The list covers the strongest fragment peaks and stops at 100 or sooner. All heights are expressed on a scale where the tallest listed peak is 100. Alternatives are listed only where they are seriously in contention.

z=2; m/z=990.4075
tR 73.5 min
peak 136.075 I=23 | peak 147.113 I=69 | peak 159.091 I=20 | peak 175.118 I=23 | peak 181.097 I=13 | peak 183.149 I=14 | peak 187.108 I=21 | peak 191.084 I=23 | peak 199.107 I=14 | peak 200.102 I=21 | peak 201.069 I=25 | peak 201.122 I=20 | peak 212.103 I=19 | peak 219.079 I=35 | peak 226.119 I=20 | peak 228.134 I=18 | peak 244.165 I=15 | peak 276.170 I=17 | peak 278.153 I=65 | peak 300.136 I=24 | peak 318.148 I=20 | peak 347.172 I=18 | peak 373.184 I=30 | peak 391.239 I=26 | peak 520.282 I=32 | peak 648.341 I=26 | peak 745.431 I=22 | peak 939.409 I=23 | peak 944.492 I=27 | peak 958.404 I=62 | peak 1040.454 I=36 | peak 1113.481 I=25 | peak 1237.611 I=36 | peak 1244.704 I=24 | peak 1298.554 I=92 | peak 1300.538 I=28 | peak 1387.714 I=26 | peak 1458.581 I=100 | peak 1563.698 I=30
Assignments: 147.11 y1; 187.11 int. SV; 191.08 a2; 201.07 b2-H2O; 219.08 b2; 278.15 y2; 300.14 b3-H2O; 318.15 b3; 391.24 y3; 520.28 y4; 648.34 y5; 939.41 y7; 1040.45 y8; 1298.55 y11; 1458.58 y12
Interpretation: MSVGFC[Carbamidomethyl]GNSTC[Carbamidomethyl]MQEIMK
Confidence: confident
Competing matches: n/a
Molecular formula: C79H130N22O27S5
Backbone bonds with an ion: 11 of 16
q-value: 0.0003
Protein match: Tubulin beta chain (PANT1444_LOCUS3371, A0A7S0E3J5)
Position in protein: 363-379
Organism: Phaeocystis antarctica
Measured neutral mass: 1978.800 Da
Order not shown by the fragments: M1-S2, G4-F5, G7-S9, C11-M12

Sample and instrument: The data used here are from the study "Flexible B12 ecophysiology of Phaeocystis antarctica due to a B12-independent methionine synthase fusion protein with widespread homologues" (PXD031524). The sample under study is from Phaeocystis antarctica. Proteins were subjected to digestion with trypsin. Acquisition instrument: Q Exactive.